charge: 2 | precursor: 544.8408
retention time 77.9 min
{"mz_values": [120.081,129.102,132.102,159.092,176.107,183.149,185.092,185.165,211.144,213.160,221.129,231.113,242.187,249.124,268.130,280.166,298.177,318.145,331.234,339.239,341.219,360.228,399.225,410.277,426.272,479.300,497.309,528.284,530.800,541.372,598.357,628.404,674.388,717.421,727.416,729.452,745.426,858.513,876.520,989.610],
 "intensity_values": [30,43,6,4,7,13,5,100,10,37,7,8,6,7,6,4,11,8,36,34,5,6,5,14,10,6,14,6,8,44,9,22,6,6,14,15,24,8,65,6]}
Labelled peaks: 132.102 [y1 +L]; 331.234 [y3 +KA]; 541.372 [y5 +PI]; 628.404 [y6 +S]; 729.452 [y7 +T]; 876.520 [y8 +F]; 989.610 [y9 +I]; 213.160 [b2 +VI]; 360.228 [b3 +F]; 858.513 [y8-H2O]; 185.165 [a2]; 183.149 [int PI-CO]; 185.092 [int SP]; 211.144 [int PI]; 221.129 [int FT-CO]; 231.113 [int FT-H2O]; 242.187 [int IK]; 249.124 [int FT]; 280.166 [int SPI-H2O]; 298.177 [int SPI]; 339.239 [int PIK]; 399.225 [int TSPI]; 410.277 [int PIKA]; 426.272 [int SPIK]; 120.081 [Imm-F]
Rank 1: VIFTSPIKAL
Est. probability: 0.99
Next best: none close
Mods: none | Elemental formula: C53H89N11O13 | Monoisotopic mass: 1087.6641 Da | Mass error: +2.7 ppm | Cleavages seen: 7 of 9 | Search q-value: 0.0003 | Protein match: Exosome RNA helicase MTR4 (MTREX, P42285) | Protein positions: 185-194 | Organism: Homo sapiens | Precursor neutral mass: 1087.667 Da | Order not shown by the fragments: P6-I7, K8-A9

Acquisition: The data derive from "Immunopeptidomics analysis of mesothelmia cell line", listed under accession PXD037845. Organism: Homo sapiens. The peptides were measured without protease digestion. MS/MS acquired on Orbitrap Fusion.